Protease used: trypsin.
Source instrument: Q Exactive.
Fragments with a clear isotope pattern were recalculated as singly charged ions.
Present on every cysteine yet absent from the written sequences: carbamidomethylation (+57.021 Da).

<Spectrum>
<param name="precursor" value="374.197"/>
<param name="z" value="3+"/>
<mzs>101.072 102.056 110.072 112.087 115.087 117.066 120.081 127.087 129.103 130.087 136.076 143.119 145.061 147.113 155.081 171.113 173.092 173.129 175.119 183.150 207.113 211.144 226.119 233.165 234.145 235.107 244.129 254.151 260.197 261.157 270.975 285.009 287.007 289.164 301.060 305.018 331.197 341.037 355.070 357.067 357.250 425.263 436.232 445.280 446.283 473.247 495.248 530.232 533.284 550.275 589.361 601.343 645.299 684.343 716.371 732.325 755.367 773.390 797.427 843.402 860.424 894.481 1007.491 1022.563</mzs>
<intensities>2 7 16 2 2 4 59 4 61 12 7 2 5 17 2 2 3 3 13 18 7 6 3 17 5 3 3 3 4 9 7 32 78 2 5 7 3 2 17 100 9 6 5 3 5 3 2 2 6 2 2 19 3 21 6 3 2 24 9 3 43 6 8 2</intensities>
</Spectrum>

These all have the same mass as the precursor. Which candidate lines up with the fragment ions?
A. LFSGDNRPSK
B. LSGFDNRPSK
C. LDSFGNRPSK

The answer is A.

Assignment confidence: 99%
Fragment annotation:
147.113 y1
234.145 y2
331.197 y3
601.343 y5
716.371 y6
773.390 y7
860.424 y8
1007.491 y9
261.157 b2
129.103 y1-H2O
130.087 y1-NH3
843.402 y8-NH3
495.248 y9-H2O(2+)
233.165 a2
112.087 Imm-R-NH3
120.081 Imm-F